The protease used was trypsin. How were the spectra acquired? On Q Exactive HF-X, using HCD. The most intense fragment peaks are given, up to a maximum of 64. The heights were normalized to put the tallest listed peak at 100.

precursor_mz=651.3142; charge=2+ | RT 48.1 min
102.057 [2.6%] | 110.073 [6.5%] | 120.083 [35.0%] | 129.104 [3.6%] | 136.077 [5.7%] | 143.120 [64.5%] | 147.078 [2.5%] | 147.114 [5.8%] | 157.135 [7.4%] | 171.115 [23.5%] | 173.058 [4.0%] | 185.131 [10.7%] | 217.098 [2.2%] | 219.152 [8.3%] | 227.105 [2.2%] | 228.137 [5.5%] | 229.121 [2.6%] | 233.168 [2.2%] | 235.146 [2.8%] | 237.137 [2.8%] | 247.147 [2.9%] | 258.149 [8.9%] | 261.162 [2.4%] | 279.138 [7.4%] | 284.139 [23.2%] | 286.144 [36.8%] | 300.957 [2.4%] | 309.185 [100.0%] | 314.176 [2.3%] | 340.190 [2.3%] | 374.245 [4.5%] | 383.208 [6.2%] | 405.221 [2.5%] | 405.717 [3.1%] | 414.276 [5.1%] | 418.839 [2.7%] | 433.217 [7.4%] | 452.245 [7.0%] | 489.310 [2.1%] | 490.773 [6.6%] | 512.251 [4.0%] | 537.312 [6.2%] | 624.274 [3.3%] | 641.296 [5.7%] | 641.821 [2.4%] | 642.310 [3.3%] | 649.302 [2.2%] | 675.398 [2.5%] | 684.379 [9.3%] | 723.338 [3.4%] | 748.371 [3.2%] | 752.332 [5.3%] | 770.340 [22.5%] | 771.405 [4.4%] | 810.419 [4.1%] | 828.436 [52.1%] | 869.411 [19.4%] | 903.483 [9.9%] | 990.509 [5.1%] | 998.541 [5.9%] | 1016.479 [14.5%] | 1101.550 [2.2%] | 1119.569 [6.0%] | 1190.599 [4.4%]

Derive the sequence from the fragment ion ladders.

The precursor is at m/z 651.3142, its charge is 2+, and its neutral mass is 1300.614 Da.

For the y series, read from the C-terminus and start from water plus a proton (19.018):
y1 147.078: +128.060 = Q
y2 284.139: +137.061 = H
y3 383.208: +99.069 = V
y4 512.251: +129.043 = E
y5 641.296: +129.045 = E
y6 770.340: +129.044 = E
y7 869.411: +99.071 = V
y8 1016.479: +147.068 = F
The last y ion falls 285.14 short of MH+, which corresponds to possibly E + R, or V + W

b ladder, starting at 1.007 for a proton, read from the N-terminus:
b2 173.058: +172.051 = possibly D + G
b3 286.144: +113.086 = L/I
b4 433.217: +147.073 = F

That gives (172.051 Da)LFVEEEVHQ; these steps do not settle the rest. I and L are not distinguished.

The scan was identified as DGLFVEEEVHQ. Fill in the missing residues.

172.051 = DG (calculated 172.048)
The whole peptide comes to 1300.594 Da, against 1300.614 measured.

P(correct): 99%
Explained peaks: 102.06 is Imm-E, 110.07 is Imm-H, 120.08 is Imm-F, 147.08 is y1, 173.06 is b2, 258.15 is a3, 284.14 is y2, 286.14 is b3, 383.21 is y3, 405.22 is a4, 433.22 is b4, 512.25 is y4, 624.27 is y5-NH3, 641.30 is y5, 642.31 is precursor-H2O++, 752.33 is y6-H2O, 770.34 is y6, 869.41 is y7, 1016.48 is y8